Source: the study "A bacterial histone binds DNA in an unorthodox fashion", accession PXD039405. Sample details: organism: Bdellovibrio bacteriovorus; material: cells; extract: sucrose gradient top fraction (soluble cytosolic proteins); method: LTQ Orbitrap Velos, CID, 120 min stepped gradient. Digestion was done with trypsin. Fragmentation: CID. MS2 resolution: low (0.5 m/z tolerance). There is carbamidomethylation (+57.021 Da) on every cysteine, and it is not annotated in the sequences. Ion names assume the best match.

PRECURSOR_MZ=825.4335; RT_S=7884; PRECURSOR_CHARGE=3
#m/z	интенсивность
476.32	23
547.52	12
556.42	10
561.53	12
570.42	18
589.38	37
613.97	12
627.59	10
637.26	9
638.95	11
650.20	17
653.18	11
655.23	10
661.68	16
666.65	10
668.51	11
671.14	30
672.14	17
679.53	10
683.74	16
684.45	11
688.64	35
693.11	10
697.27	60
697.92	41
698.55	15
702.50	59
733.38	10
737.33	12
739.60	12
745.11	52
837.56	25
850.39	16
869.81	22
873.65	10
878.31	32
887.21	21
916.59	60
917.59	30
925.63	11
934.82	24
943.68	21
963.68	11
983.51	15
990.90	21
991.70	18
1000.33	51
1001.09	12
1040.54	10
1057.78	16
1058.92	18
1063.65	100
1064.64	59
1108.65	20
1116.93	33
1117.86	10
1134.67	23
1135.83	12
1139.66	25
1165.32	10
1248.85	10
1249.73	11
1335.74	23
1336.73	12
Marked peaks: 476.32 y4; 589.38 y5 +L; 702.50 y6 +I; 916.59 y8 +DV; 1063.65 y9 +F; 1134.67 y10 +A; 1248.85 y11 +N; 1335.74 y12 +S; 668.51 y12^2; 983.51 b10; 1040.54 b11 +G; 1139.66 b12 +V; 570.42 b12^2; 613.97 b13^2 +S; 671.14 b14^2 +N; 837.56 b17^2 +AFD; 887.21 b18^2 +V; 943.68 b19^2 +I; 1000.33 b20^2 +L; 1057.78 b21^2 +D; 684.45 y6-H2O; 917.59 y8+i; 1064.64 y9+i; 1135.83 y10+i; 1336.73 y12+i
Putative IDs:
* LTDSHGLTGTGVSNAFDVILDTIK [99%]
PTMs: none | Molecular formula: C108H176N28O38 | Calculated monoisotopic mass: 2473.2700 Da | Mass error: +3.5 ppm | Intensity explained: 51% | Bonds covered: 12 of 23 | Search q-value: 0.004 | Protein match: Putative hemagglutinin/hemolysin-related protein (Bd0209, Q6MR86) | Protein positions: 609-632 | Observed mass: 2473.279 Da